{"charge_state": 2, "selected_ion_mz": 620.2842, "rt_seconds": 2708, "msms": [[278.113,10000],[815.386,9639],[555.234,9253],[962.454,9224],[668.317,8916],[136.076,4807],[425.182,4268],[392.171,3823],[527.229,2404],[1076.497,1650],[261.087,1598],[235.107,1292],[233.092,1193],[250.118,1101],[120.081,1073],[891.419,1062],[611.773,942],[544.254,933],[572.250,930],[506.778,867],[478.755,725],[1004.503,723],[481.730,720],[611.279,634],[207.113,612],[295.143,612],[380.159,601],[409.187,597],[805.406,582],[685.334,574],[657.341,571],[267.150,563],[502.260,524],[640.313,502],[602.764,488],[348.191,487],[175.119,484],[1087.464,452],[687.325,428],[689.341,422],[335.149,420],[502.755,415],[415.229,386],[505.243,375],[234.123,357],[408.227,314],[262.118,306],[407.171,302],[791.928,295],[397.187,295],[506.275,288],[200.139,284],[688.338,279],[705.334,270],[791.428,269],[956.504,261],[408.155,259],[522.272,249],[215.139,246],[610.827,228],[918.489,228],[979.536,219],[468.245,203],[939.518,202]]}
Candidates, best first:
  YNFFLYGC(+57.02)R [99%]
PTMs: carbamidomethylation on C8
Formula: C59H78N14O14S
Precursor error: -0.3 ppm
Intensity explained: 81%
Precursor neutral mass: 1238.554 Da
Annotated peaks: 175.12 -> y1, 335.15 -> y2, 392.17 -> y3, 555.23 -> y4, 668.32 -> y5, 815.39 -> y6, 962.45 -> y7, 481.73 -> y7 2+, 1076.50 -> y8, 278.11 -> b2, 425.18 -> b3, 572.25 -> b4, 685.33 -> b5, 261.09 -> b2-NH3, 407.17 -> b3-H2O, 408.16 -> b3-NH3, 250.12 -> a2, 397.19 -> a3, 544.25 -> a4, 657.34 -> a5, 611.28 -> precursor-H2O 2+, 611.77 -> precursor-NH3 2+, 234.12 -> internal NF-CO, 262.12 -> internal NF, 267.15 -> internal FF-CO, 295.14 -> internal FF, 408.23 -> internal FFL, 409.19 -> internal NFF, 522.27 -> internal NFFL, 120.08 -> imm. F, 136.08 -> imm. Y

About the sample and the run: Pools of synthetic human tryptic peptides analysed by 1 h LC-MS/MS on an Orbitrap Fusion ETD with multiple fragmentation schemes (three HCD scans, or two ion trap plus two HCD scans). Sample conditions: run type: standard. The fragmentation method was HCD. Sample: chemically synthesised peptides.